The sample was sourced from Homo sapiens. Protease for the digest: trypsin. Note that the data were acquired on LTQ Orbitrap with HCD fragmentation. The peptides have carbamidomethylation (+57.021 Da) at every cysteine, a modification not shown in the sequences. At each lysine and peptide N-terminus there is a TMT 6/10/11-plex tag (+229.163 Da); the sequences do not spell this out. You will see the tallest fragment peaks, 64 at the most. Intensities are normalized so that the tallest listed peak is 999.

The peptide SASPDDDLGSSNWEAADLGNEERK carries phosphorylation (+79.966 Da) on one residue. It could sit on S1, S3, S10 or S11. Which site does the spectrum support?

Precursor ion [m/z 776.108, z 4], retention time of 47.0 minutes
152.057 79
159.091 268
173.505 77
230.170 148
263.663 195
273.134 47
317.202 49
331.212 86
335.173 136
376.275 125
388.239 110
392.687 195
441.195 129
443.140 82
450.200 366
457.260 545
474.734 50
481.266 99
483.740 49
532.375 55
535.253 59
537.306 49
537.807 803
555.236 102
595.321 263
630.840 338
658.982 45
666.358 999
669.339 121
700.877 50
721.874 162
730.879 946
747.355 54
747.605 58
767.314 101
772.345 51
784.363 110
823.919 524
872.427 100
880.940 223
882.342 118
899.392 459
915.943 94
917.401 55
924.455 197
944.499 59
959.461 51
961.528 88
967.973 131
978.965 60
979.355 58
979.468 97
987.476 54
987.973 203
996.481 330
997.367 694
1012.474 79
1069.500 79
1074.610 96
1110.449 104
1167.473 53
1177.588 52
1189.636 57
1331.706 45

So it is S3: SAS[Phospho]PDDDLGSSNWEAADLGNEERK. b1 at 317.202 and b2 at 388.239 can be matched with the modification on S3, but not with it on S1. The site that agrees with y15 2+ at 967.973, y16 2+ at 996.481 and b7 at 997.367 is S3 and not S10. y14 2+ at 924.455, y16 2+ at 996.481 and b7 at 997.367 will fit S3 but will not fit S11.

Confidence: 0.99
Peak annotations:
159.091 imm W
230.170 whole tag
317.202 b1
331.212 y3 2+
376.275 y1
388.239 b2
443.140 internal PDDD
457.260 b3-H3PO4
481.266 y6 2+
532.375 y2
537.807 y7 2+
555.236 b3
595.321 y8 2+
630.840 y9 2+
666.358 y10 2+
669.339 b5-H3PO4
721.874 y11-H2O 2+
730.879 y11 2+
767.314 b5
784.363 b6-H3PO4
823.919 y12 2+
872.427 y13-NH3 2+
880.940 y13 2+
882.342 b6
899.392 b7-H3PO4
915.943 y14-NH3 2+
924.455 y14 2+
944.499 y6-NH3
959.461 y15-NH3 2+
961.528 y6
967.973 y15 2+
979.355 b7-H2O
987.476 y16-H2O 2+
987.973 y16-NH3 2+
996.481 y16 2+
997.367 b7
1012.474 b8-H3PO4
1069.500 b9-H3PO4
1074.610 y7
1110.449 b8
1167.473 b9
1189.636 y8
1331.706 y10